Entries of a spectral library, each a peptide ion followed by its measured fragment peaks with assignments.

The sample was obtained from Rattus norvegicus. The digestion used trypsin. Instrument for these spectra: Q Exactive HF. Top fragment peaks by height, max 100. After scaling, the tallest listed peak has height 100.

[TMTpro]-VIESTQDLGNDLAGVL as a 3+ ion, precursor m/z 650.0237
110.071	7	?
120.081	37	?
136.076	18	?
143.082	4	?
157.097	11	internal GV
159.092	6	?
171.077	5	internal ST-H2O
172.071	4	internal GN
173.128	4	?
175.119	5	?
181.061	5	?
183.113	3	?
183.149	3	?
185.128	3	internal LA
189.087	3	internal ST
197.129	3	?
199.071	4	?
201.123	10	internal DL-CO
227.066	6	?
228.134	4	internal AGV
229.118	8	internal DL
230.077	5	internal ND
230.113	5	internal TQ
230.170	9	?
231.170	8	y2
242.150	3	internal LAG
243.134	4	internal IE
244.093	16	internal QD
287.099	15	internal GND
305.214	14	cleaved tag
323.225	5	?
323.709	7	?
328.113	4	?
343.161	5	internal NDL
345.140	11	internal TQD
348.257	10	?
355.161	6	?
358.219	6	?
376.288	7	a1
382.172	4	?
383.156	5	?
400.183	13	internal DLGN
404.283	55	b1
418.299	10	?
432.173	7	internal STQD
451.320	26	?
452.283	17	?
454.193	4	?
468.245	3	?
471.220	4	?
483.220	3	?
515.209	6	?
516.365	3	?
517.367	70	b2
531.382	4	?
547.341	4	?
548.375	8	?
549.336	4	?
574.388	4	?
603.378	9	?
615.379	4	?
618.414	8	a3
622.389	10	?
626.240	4	?
633.388	7	?
643.268	4	?
646.410	100	b3
689.453	4	?
703.430	5	?
712.432	4	?
715.431	33	b4-H2O
721.457	12	?
733.442	46	b4
744.317	3	?
756.353	3	?
790.507	6	?
798.468	19	?
816.475	37	b5-H2O
834.489	29	b5
843.525	15	?
876.502	3	?
926.527	8	?
944.538	9	b6-H2O
956.610	4	?
962.547	19	b6
1024.526	13	?
1041.551	26	?
1048.492	4	?
1059.563	18	b7-H2O
1060.552	5	b7-NH3
1077.574	97	b7
1154.638	5	?
1172.644	3	b8-H2O
1190.660	18	b8
1198.695	4	?
1247.683	7	b9
1423.705	8	?
1440.726	12	?
1458.736	20	b11-H2O
1476.750	24	b11
Certainty: 99%

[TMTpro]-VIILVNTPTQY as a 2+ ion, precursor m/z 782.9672
119.081	2	?
136.076	2	immonium Y
153.102	2	?
170.092	1	?
171.076	1	?
171.113	8	internal TP-CO
181.097	9	internal TP-H2O
182.081	3	y1
188.103	1	internal NT-CO
195.076	1	?
198.087	2	internal NT-H2O
198.124	2	?
199.108	11	internal TP
209.092	1	?
212.103	2	internal TQ-H2O
214.118	3	internal VN
216.098	5	internal NT
216.134	4	?
227.175	1	internal II
230.113	9	internal TQ
230.170	2	?
240.098	3	?
247.108	5	?
268.128	2	?
282.142	3	?
292.129	20	y2-H2O
293.113	18	y2-NH3
305.214	3	cleaved tag
309.156	15	internal PTQ-H2O
310.140	11	y2
315.166	1	internal VNT
315.729	2	?
327.166	14	internal PTQ
327.201	1	internal LVN
333.108	2	?
376.288	7	a1
377.146	1	?
393.177	1	y3-H2O
394.160	3	y3-NH3
396.187	1	?
404.145	3	?
404.283	30	b1
410.203	1	?
411.187	4	y3
421.171	2	?
428.214	1	internal TPTQ
473.203	1	?
489.372	2	a2
490.229	3	y4-H2O
491.213	4	y4-NH3
508.240	20	y4
516.361	1	?
517.366	42	b2
520.346	2	?
524.246	1	?
554.874	1	?
555.366	1	?
602.456	4	a3
609.287	3	y5
610.390	1	?
619.396	2	?
629.446	2	?
630.451	75	b3
705.320	1	y6-H2O
715.540	4	a4
742.532	3	?
743.535	100	b4
814.608	3	a5
841.601	2	?
842.602	53	b5
911.623	1	?
928.651	4	a6
956.645	27	b6
995.698	2	?
996.677	2	?
1013.692	4	?
1029.698	2	a7
1039.682	5	b7-H2O
1057.693	14	b7
Certainty: 99%

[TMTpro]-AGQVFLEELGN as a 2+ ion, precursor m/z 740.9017
120.081	45	immonium F
136.076	1	?
171.113	1	internal LG
173.056	6	y2-NH3
190.082	8	y2
197.128	2	?
215.139	5	internal LE-CO
225.123	2	internal LE-H2O
230.170	1	?
231.098	2	internal EE-CO
233.165	5	internal FL-CO
241.082	4	internal EE-H2O
243.134	11	internal LE
259.092	9	internal EE
261.160	5	internal FL
281.169	3	?
286.140	1	y3-NH3
303.166	3	y3
305.214	2	cleaved tag
336.119	1	?
348.256	1	a1
354.166	2	internal LEE-H2O
372.176	5	internal LEE
376.251	6	b1
390.202	4	internal FLE
390.237	1	?
433.273	3	b2
450.298	1	?
451.320	7	?
489.333	1	?
519.244	1	internal FLEE
533.337	3	a3
548.373	1	?
560.328	1	?
561.331	36	b3
564.404	4	?
617.393	2	?
632.405	6	a4
659.397	2	?
660.400	100	b4
677.488	2	?
730.478	2	?
779.473	6	a5
790.442	1	b5-NH3
807.468	91	b5
844.519	1	?
892.557	2	a6
920.552	22	b6
1049.595	12	b7
1114.612	2	?
1132.625	2	?
1150.641	1	a8
1178.637	9	b8
1291.721	1	b9
1567.826	2	?
1610.922	2	?
Certainty: 99%

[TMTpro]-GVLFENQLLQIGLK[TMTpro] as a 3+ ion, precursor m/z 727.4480
110.071	4	?
115.050	2	?
120.081	40	immonium F
136.076	5	?
159.092	3	?
175.119	3	?
183.149	4	?
196.145	2	?
197.129	4	?
199.180	4	internal LL-CO
209.056	2	?
211.144	3	?
214.155	6	internal QL-CO
225.124	3	?
226.082	11	internal EN-H2O
227.175	3	internal LL
230.170	8	?
232.177	2	?
233.180	3	?
242.150	11	internal QL
243.109	16	internal NQ
244.093	7	internal EN
249.123	2	internal FE-CO
277.118	9	internal FE
299.171	2	internal QIG
305.215	8	cleaved tag
311.171	2	?
323.225	7	?
337.114	7	?
340.186	3	?
348.257	4	?
354.141	4	internal ENQ-H2O
355.125	5	?
355.234	3	internal QLL
362.236	3	b1
372.151	5	internal ENQ
388.289	5	?
391.161	7	internal FEN
418.299	4	?
422.782	2	?
433.309	3	a2
450.317	3	?
451.320	59	y1
461.305	21	b2
482.282	2	?
502.193	5	?
519.221	3	internal FENQ
519.310	3	?
546.358	3	?
546.394	2	a3
564.404	23	y2
573.386	4	?
574.389	74	b3
580.340	3	?
620.423	4	?
621.426	94	y3
631.921	2	?
632.392	4	?
679.431	2	?
693.463	4	a4
699.418	2	?
715.092	2	?
720.455	3	?
721.457	80	b4
731.461	2	?
734.510	38	y4
775.407	2	?
822.507	3	a5
843.450	4	?
844.557	3	?
845.542	13	y5-NH3
849.499	2	?
850.499	76	b5
862.568	16	y5
936.549	2	a6
940.617	2	?
964.542	40	b6
975.652	11	y6
981.569	17	?
1030.630	4	?
1064.607	5	a7
1073.589	3	?
1075.575	11	b7-NH3
1092.601	100	b7
1143.639	2	?
1160.665	5	?
1177.694	2	a8
1188.660	8	b8-NH3
1205.686	34	b8
1301.746	2	b9-NH3
1318.773	7	b9
1390.892	5	?
1489.964	2	?
1502.783	6	?
1559.913	2	b11
1601.849	2	?
1619.000	2	?
1733.040	3	?
1916.140	3	?
2000.225	3	?
Certainty: 99%

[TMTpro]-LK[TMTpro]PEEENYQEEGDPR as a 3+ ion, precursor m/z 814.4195
140.082	1	?
158.092	1	y1-NH3
175.119	11	y1
230.170	3	?
233.180	1	?
254.161	2	y2-H2O
255.145	6	y2-NH3
272.172	100	y2
305.214	3	cleaved tag
376.251	1	?
388.288	2	?
390.303	2	a1
418.298	5	b1
578.271	1	?
690.465	3	?
693.476	3	?
695.481	4	?
822.605	2	a2
850.600	10	b2
1076.696	3	b4
1107.470	1	y9
1178.656	1	?
1189.562	2	?
1205.739	3	b5
1306.785	1	a6
1320.487	3	?
1334.781	4	b6
1403.668	4	?
1406.676	5	?
1409.685	5	?
1420.830	2	a7
1448.823	11	b7
1467.663	2	?
1472.676	4	?
1536.781	1	?
1564.805	40	?
1583.891	4	a8
1591.650	5	y13
1611.887	7	b8
1613.780	1	?
1628.803	20	?
1629.916	1	?
1711.950	2	a9
1721.921	1	b9-H2O
1739.944	7	b9
1752.787	1	?
1851.965	1	b10-NH3
1855.824	1	?
1859.839	1	?
1868.987	6	b10
1996.939	2	?
1998.032	3	b11
2009.943	3	?
2013.958	5	?
2023.950	2	y14
2055.050	1	b12
2136.038	1	?
2152.058	5	b13-H2O
2170.079	21	b13
2211.074	1	?
2281.107	7	?
2285.120	13	?
2423.223	1	?
2441.242	12	prec
Certainty: 99%

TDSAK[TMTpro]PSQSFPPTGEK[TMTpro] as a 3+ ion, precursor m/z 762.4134
110.071	2	?
120.081	2	immonium F
138.055	2	?
157.097	1	internal PS-CO
171.113	1	internal PT-CO
185.092	2	internal PS
199.107	1	internal PT
202.118	1	?
204.086	1	?
216.098	1	internal SQ
217.082	2	b2
230.170	5	?
233.180	2	?
286.103	1	b3-H2O
295.140	4	internal PSQ-H2O
296.160	1	internal PPT
305.214	9	cleaved tag
313.150	4	internal PSQ
323.225	4	?
357.141	1	b4-H2O
382.172	4	?
388.288	13	?
400.182	3	internal PSQS
405.314	1	?
433.273	2	?
451.320	9	y1
461.304	1	?
482.224	1	internal PPTGE
500.237	2	?
504.346	3	internal AK[TMTpro]
519.256	1	?
529.242	2	?
562.316	2	?
580.362	2	y2
591.378	8	internal SAK[TMTpro]
633.396	1	?
637.384	11	y3
677.355	2	b10++
703.373	2	?
706.405	4	internal DSAK[TMTpro]
714.404	1	?
720.420	1	y4-H2O
734.396	2	?
738.431	9	y4
772.401	3	?
776.414	1	?
777.419	2	?
778.417	2	?
779.460	5	a5
789.442	3	b5-H2O
807.453	31	b5
817.476	2	y5-H2O
835.484	35	y5
840.406	5	?
840.501	1	?
904.507	2	b6
909.501	2	?
914.526	3	y6-H2O
932.537	100	y6
969.445	2	?
991.540	2	b7
1023.536	1	?
1043.542	1	?
1079.608	2	y7
1113.500	3	?
1119.598	3	b8
1166.636	1	y8
1188.615	4	b9-H2O
1206.627	6	b9
1307.688	1	?
1316.761	2	?
1325.701	4	a10
1335.687	4	b10-H2O
1353.699	4	b10
1367.759	3	?
1445.803	3	?
1449.754	1	?
1509.738	1	?
1852.913	2	?
1945.915	1	?
2035.019	1	?
2047.022	4	?
2051.035	6	?
2064.041	6	?
2068.053	7	?
2082.064	5	?
2087.075	3	?
2090.035	3	?
2094.044	2	?
2107.052	18	?
2112.076	11	?
2125.062	6	?
2129.078	5	?
2207.158	4	?
2225.175	4	?
2242.198	9	?
2267.186	13	?
2285.199	30	?
Certainty: 99%